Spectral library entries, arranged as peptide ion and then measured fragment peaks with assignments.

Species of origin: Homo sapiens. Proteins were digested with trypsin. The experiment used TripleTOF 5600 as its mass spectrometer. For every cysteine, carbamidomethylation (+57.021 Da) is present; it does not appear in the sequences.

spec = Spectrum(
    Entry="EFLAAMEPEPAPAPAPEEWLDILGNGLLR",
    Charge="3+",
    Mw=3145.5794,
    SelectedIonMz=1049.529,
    masses=[169.0963, 175.1219, 199.1139, 227.1085, 259.1020, 277.1168, 288.2014, 337.1744, 337.1950, 356.1534, 372.2022, 390.2023, 395.1944, 443.2387, 461.2323, 504.2921, 514.2357, 514.2733, 532.2751, 542.2285, 563.2733, 563.3055, 572.3562, 629.3545, 629.3751, 629.3961, 635.3331, 655.2878, 663.3105, 731.3669, 742.4426, 742.4736, 770.3339, 774.3599, 792.3291, 792.3836, 793.3508, 812.9217, 823.3795, 855.4997, 855.5259, 855.5492, 855.5734, 860.4249, 896.9836, 910.4287, 938.4241, 970.5242, 970.5494, 970.5752, 970.6196, 981.0298, 1018.4637, 1083.6372, 1083.6920, 1084.6635, 1086.5081, 1106.4948, 1178.6128, 1186.5309, 1198.5431, 1198.5912, 1269.7435, 1354.6138, 1398.7894],
    heights=[23, 21, 25, 34, 17, 15, 19, 16, 22, 66, 23, 23, 36, 19, 13, 12, 17, 25, 35, 24, 25, 21, 15, 42, 100, 23, 17, 23, 29, 25, 27, 61, 40, 13, 17, 15, 13, 13, 17, 13, 46, 51, 17, 16, 31, 13, 30, 18, 17, 73, 15, 25, 17, 38, 15, 13, 18, 20, 17, 13, 13, 32, 55, 23, 27],
    annotation=["internal PA", "y1", "", "", "", "b2", "y2", "", "", "", "", "b3", "internal PEPA", "", "b4", "", "", "b5-H2O", "b5", "internal PEEW", "", "", "y5", "", "y6", "", "", "", "b6", "", "y7", "", "internal PEEWLD", "b7-H2O", "", "", "", "", "", "", "", "y8", "", "", "y16 2+", "", "", "", "", "y9", "", "y18 2+", "b9", "y10", "", "", "", "", "", "b11", "", "", "y11", "b13", "y12"]
)
Probability: 0.99